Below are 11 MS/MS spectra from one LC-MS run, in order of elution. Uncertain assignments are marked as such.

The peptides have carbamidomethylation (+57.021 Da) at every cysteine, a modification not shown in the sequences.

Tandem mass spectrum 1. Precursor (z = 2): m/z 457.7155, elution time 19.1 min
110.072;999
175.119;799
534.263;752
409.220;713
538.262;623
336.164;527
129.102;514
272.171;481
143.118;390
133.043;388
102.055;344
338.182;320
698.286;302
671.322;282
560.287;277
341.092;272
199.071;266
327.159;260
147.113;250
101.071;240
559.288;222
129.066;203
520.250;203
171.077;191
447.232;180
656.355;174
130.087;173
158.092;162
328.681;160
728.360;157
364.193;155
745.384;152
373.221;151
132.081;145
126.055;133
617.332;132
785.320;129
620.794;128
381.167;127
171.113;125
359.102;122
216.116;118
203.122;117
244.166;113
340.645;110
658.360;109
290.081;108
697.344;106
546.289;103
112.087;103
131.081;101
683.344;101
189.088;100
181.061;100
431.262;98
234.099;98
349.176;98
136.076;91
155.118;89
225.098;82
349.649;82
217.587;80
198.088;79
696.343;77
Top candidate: GWHSSGQR (high)
Assigned peaks:
110.072 → Imm-H
175.119 → y1
534.263 → y5
336.164 → y6^2+
671.322 → y6
327.159 → y6-H2O^2+
101.071 → Imm-Q
447.232 → y4
158.092 → y1-NH3
381.167 → b3
216.116 → a2
112.087 → Imm-R-NH3

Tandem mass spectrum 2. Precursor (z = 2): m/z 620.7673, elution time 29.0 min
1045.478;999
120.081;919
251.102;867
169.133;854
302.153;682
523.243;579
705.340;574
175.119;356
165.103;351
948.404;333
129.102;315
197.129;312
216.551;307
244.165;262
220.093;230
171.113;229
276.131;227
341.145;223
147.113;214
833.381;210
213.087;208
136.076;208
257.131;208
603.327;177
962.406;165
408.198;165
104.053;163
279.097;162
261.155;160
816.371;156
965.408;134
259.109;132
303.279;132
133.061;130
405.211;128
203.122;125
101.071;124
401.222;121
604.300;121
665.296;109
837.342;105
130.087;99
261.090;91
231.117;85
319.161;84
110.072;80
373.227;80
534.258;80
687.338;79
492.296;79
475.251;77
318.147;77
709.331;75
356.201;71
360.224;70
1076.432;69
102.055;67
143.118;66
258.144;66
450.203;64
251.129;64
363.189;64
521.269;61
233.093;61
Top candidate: FQQGDMESNGK (high)
Assigned peaks:
120.081 → Imm-F
129.102 → y1-H2O
276.131 → b2
147.113 → y1
104.053 → Imm-M
965.408 → y9
259.109 → b2-NH3
405.211 → y4
101.071 → Imm-Q
665.296 → y6
837.342 → y8
130.087 → y1-NH3
534.258 → y5
1076.432 → y10-NH3
102.055 → Imm-E

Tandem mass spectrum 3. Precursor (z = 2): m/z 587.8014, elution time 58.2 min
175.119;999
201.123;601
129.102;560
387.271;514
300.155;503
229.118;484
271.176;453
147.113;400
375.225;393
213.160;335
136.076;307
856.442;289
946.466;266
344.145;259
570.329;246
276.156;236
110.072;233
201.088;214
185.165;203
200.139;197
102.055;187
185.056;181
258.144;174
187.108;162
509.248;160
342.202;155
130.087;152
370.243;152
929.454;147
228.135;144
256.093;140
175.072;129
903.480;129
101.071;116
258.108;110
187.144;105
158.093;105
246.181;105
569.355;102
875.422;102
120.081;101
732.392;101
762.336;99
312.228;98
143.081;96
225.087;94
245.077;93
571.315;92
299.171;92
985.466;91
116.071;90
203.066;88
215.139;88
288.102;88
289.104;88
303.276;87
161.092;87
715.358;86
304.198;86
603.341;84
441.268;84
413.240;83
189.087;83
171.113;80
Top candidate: VEDVEALDR[Deamidated]K (high)
Assigned peaks:
201.123 → a2
129.102 → y1-H2O
300.155 → internal-VEA
229.118 → b2
147.113 → y1
344.145 → b3
102.055 → Imm-E
130.087 → y1-NH3
929.454 → y8-NH3
732.392 → y6
715.358 → y6-NH3
304.198 → y2
603.341 → y5
413.240 → internal-VEAL

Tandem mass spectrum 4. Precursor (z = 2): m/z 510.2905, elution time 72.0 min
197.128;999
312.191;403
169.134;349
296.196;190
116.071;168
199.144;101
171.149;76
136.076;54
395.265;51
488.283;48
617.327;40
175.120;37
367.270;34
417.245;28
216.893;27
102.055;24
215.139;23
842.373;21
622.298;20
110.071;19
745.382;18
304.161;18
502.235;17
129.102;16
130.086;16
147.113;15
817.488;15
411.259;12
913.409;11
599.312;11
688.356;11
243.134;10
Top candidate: TTTSLVLER (moderate)
Assigned peaks:
175.120 → y1
417.245 → y3
102.055 → Imm-E
304.161 → y2
817.488 → y7

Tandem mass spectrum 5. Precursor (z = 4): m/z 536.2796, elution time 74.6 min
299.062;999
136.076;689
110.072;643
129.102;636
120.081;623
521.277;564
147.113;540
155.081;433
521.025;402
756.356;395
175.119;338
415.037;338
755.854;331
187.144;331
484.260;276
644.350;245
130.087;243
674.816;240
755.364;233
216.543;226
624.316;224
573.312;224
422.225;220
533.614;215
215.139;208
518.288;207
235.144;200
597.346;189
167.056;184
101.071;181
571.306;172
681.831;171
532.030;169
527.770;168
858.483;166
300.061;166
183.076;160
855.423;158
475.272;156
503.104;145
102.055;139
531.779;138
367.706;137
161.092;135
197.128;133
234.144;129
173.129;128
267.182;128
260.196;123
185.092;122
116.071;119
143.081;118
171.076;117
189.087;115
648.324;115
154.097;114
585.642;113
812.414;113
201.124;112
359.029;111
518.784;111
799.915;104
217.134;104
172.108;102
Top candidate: QASTLIDRPAPHFER[Deamidated]TSSK (low)
Assigned peaks:
110.072 → Imm-H
129.102 → y1-H2O
120.081 → Imm-F
147.113 → y1
756.356 → y13-NH3^2+
644.350 → b12^2+
130.087 → y1-NH3
422.225 → y4
518.288 → b10-H2O^2+
101.071 → a1
532.030 → prec-NH3^4+
183.076 → b2-NH3
855.423 → y7
102.055 → Imm-E
531.779 → prec-H2O^4+
161.092 → y3^2+
234.144 → y2
585.642 → y15^3+
812.414 → y14-H2O^2+
518.784 → b10-NH3^2+
172.108 → a2

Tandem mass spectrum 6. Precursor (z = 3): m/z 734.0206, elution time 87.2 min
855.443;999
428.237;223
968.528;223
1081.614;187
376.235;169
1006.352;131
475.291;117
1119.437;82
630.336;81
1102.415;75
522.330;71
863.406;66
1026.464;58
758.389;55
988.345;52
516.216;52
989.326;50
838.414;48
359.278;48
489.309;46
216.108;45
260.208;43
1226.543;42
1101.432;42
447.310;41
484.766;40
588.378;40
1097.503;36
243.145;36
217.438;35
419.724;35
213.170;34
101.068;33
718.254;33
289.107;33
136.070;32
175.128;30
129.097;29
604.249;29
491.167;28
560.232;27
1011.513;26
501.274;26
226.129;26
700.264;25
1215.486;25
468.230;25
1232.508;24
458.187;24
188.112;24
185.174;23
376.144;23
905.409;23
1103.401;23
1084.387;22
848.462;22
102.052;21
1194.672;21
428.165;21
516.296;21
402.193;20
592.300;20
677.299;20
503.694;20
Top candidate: NTN[Deamidated]DANSCQIIIPQNQVNR (very low); else NTNDAN[Deamidated]SCQIIIPQNQVNR (very low); else N[Deamidated]TNDANSCQIIIPQNQVNR (very low)
Localization is not certain.
Assigned peaks (first sequence):
855.443 → y7
968.528 → y8
1081.614 → y9
1006.352 → b9
1119.437 → b10
630.336 → y5
1102.415 → b10-NH3
758.389 → y6
988.345 → b9-H2O
989.326 → b9-NH3
838.414 → y7-NH3
1101.432 → b10-H2O
484.766 → y8^2+
718.254 → b7
700.264 → b7-H2O
1215.486 → b11-NH3
1232.508 → b11
516.296 → y4

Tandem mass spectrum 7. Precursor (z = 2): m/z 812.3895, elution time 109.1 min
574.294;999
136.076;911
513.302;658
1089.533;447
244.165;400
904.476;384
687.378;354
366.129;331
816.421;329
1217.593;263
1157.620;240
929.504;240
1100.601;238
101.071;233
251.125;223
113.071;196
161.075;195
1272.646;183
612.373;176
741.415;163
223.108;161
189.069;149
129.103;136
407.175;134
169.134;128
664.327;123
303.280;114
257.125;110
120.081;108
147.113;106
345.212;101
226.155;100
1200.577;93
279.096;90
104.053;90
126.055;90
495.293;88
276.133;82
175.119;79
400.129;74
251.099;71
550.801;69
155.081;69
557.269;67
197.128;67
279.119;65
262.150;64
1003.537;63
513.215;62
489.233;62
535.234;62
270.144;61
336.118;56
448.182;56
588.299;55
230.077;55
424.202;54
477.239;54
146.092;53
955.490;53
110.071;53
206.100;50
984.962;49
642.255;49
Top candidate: GMYDGPVYEVPATPK (high)
Assigned peaks:
136.076 → Imm-Y
513.302 → y5
244.165 → y2
904.476 → y8
1157.620 → y11
1100.601 → y10
161.075 → a2
1272.646 → y12
612.373 → y6
741.415 → y7
189.069 → b2
129.103 → y1-H2O
147.113 → y1
345.212 → y3
226.155 → y2-H2O
104.053 → Imm-M
495.293 → y5-H2O
550.801 → y10^2+
1003.537 → y9
489.233 → internal-PVYE
270.144 → internal-PAT
336.118 → internal-YDG
588.299 → internal-PVYEV

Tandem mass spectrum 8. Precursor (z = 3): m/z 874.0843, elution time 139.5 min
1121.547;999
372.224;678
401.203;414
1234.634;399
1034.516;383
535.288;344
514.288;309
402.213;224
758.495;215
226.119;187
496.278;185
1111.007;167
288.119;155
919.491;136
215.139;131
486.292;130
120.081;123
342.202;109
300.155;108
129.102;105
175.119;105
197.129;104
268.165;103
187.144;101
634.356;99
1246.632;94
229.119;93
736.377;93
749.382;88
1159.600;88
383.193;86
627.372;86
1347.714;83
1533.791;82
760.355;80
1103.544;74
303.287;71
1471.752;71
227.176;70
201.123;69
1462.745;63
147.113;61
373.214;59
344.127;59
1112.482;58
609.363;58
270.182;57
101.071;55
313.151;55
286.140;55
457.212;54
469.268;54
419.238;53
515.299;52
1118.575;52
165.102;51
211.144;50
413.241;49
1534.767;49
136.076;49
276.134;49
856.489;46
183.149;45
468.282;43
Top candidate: unassigned

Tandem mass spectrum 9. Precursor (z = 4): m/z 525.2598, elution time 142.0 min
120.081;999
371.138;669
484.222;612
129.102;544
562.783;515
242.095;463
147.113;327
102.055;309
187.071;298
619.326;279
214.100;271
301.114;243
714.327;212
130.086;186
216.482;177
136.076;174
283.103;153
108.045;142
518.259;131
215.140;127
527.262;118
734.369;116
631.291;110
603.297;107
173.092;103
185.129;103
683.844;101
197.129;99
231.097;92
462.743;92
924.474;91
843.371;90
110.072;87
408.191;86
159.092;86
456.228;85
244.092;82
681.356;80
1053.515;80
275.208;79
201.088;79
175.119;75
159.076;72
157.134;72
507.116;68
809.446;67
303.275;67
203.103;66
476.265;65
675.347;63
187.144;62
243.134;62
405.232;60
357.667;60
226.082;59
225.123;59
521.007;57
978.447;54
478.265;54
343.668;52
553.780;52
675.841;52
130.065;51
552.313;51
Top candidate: CLELFS[Dehydrated]ELAEDKENYKK (low); else CLE[Dehydrated]LFSELAEDKENYKK (low)
Localization is not certain.
Assigned peaks (first sequence):
120.081 → Imm-F
129.102 → y1-H2O
562.783 → y9^2+
147.113 → y1
102.055 → Imm-E
619.326 → y10^2+
714.327 → b6-H2O
130.086 → y1-NH3
136.076 → Imm-Y
518.259 → y8-H2O^2+
527.262 → y8^2+
683.844 → y11^2+
462.743 → y7^2+
924.474 → y7
843.371 → b7-H2O
456.228 → y11^3+
681.356 → y5
1053.515 → y8
275.208 → y2
809.446 → y6
405.232 → y6^2+
521.007 → prec-NH3^4+
553.780 → y9-H2O^2+
552.313 → y4

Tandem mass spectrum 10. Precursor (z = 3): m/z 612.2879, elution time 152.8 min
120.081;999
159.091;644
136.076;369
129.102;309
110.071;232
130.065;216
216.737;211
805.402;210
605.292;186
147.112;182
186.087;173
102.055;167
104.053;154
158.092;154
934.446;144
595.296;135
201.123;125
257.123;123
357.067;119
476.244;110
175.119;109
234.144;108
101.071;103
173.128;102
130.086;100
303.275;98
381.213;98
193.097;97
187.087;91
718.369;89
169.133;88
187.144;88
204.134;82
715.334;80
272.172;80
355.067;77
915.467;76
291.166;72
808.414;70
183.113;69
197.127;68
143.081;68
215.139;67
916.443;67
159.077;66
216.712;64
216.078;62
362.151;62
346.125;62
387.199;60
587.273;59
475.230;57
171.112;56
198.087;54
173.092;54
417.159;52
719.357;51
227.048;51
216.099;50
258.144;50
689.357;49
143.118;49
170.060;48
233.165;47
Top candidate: NAATEDLWESLENASGK (very high)
Assigned peaks:
159.091 → Imm-W
129.102 → y1-H2O
805.402 → y8
605.292 → y6
147.112 → y1
186.087 → b2
102.055 → Imm-E
158.092 → a2
934.446 → y9
257.123 → b3
476.244 → y5
130.086 → y1-NH3
718.369 → y7
204.134 → y2
715.334 → b7
291.166 → y3
916.443 → y9-H2O
346.125 → internal-TED
587.273 → y6-H2O
198.087 → internal-ASG-H2O
173.092 → y4-NH3^2+
417.159 → internal-ATED
216.099 → internal-ASG

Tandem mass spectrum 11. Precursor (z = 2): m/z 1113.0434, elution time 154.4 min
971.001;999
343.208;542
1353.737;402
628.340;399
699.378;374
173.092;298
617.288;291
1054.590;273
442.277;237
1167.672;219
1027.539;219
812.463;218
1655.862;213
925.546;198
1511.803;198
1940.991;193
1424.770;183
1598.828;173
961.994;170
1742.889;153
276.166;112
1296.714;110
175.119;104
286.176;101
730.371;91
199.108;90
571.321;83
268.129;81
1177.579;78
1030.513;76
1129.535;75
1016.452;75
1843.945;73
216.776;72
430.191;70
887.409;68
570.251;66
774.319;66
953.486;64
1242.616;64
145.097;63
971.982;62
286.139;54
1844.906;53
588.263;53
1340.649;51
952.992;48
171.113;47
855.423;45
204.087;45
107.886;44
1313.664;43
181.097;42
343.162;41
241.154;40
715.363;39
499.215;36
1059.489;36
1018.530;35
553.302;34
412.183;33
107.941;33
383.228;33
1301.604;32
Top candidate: VSQGLN[Deamidated]GDLYFSNVLPEDTR (moderate)
Assigned peaks:
617.288 → y5
276.166 → y2
175.119 → y1
730.371 → y6
1177.579 → y10
1030.513 → y9
1340.649 → y11

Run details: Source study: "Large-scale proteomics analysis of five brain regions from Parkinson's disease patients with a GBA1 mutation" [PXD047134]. The sample was prepared from Homo sapiens. Tissue lysed in 5% SDS, S-Trap digestion with trypsin, nanoUPLC C18 (T3 HSS) 150 min gradient, Q Exactive HFX, data-dependent acquisition Top20. Experimental condition: material: brain tissue; clinical group: idiopathic Parkinson's disease. Peptides were generated by digestion with trypsin. How were the ions fragmented? By HCD.